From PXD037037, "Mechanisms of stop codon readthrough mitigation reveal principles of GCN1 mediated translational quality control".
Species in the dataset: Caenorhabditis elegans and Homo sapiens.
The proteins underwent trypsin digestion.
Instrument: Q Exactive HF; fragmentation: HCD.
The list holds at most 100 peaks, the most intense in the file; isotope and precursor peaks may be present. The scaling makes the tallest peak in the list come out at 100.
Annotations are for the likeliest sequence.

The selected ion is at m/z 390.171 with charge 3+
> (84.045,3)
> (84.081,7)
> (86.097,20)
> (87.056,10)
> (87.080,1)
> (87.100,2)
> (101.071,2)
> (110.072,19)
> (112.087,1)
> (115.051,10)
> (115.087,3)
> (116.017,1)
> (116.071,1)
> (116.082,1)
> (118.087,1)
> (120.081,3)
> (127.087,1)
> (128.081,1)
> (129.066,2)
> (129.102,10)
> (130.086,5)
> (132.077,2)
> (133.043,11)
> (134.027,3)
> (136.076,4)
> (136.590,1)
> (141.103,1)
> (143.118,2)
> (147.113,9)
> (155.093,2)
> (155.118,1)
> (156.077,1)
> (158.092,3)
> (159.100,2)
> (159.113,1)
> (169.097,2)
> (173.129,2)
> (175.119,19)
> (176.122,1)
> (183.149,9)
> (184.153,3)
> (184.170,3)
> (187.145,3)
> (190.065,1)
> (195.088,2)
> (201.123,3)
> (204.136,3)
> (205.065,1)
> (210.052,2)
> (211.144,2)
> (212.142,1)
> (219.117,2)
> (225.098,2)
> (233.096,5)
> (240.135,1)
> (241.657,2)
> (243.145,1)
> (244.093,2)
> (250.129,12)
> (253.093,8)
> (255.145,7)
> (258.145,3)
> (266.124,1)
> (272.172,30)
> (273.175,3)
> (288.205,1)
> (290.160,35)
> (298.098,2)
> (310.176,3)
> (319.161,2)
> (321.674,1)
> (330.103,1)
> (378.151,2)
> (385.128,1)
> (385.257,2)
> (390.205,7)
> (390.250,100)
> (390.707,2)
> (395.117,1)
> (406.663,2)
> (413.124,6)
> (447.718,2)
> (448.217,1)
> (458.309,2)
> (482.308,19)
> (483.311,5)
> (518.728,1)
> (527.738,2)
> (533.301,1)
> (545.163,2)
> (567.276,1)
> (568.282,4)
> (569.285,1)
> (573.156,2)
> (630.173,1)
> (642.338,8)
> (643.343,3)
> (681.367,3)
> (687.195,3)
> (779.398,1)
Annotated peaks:
175.119	y1
272.172	y2
136.590	y2++
385.257	y3
482.308	y4
241.657	y4++
642.338	y5
321.674	y5++
779.398	y6
447.718	y7++
527.738	y8++
115.051	b2
687.195	b6
158.092	y1-NH3
255.145	y2-NH3
518.728	y8-H2O++
87.056	a2
183.149	internal PI-CO
211.144	internal PI
225.098	internal DH-CO
253.093	internal DH
298.098	internal HC(+57.02)
413.124	internal C(+57.02)DH
573.156	internal C(+57.02)DHC(+57.02)
86.097	imm. L/I
110.072	imm. H
112.087	imm. R-NH3
133.043	imm. C(cam)
87.100	imm. L/I 13C
176.122	y1 13C
184.153	internal PI-CO 13C
273.175	y2 13C
448.217	y7++ 13C
483.311	y4 13C
643.343	y5 13C
First choice: GGC(+57.02)DHC(+57.02)PIPR
ID confidence: confident
Other contenders: none
Mods: carbamidomethylation on C3 and carbamidomethylation on C6 | Theoretical neutral mass: 1167.4913 Da | Share of listed intensity explained: 43% | Cleavages seen: 8 of 9 | Protein's organism: Caenorhabditis elegans | Order taken from the database: none